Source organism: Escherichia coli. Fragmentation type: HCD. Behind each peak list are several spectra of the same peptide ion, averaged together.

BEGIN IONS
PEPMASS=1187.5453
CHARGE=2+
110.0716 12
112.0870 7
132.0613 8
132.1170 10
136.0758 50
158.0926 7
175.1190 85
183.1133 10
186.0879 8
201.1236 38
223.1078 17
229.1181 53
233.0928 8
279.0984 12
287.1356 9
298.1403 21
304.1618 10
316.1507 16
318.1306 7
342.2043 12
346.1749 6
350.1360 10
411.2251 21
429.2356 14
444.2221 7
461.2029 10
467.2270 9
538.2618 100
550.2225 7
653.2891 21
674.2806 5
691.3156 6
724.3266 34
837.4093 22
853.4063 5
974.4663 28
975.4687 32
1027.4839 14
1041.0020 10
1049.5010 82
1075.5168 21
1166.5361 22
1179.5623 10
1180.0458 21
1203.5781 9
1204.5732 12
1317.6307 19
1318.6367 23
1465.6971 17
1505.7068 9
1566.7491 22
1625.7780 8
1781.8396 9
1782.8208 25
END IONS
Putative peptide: LDLSYSETF(deam)NQTHLADAYER
Conf.: very high, 99%
Runners-up: -
Modified residues: deamidation on F9 | Elemental formula: C104H152N26O38 | Matched intensity: 66% | Cleavages seen: 14 of 19 | Source protein: Glucose-6-phosphate 1-dehydrogenase (zwf, P0AC53) | Taxon: Escherichia coli
Matched peaks: 110.0716 = Imm-H, 112.0870 = Imm-R-NH3, 136.0758 = Imm-Y, 158.0926 = y1-NH3, 175.1190 = y1, 201.1236 = a2, 229.1181 = b2, 287.1356 = y2-NH3, 298.1403 = internal-DLS-H2O, 304.1618 = y2, 316.1507 = internal-DLS, 318.1306 = internal-SET, 342.2043 = b3, 350.1360 = internal-DAY, 411.2251 = b4-H2O, 429.2356 = b4, 467.2270 = y3, 538.2618 = y4, 653.2891 = y5, 724.3266 = y6, 837.4093 = y7, 974.4663 = y8, 975.4687 = y8 iso1, 1075.5168 = y9, 1203.5781 = y10, 1204.5732 = y10 iso1, 1317.6307 = y11, 1318.6367 = y11 iso1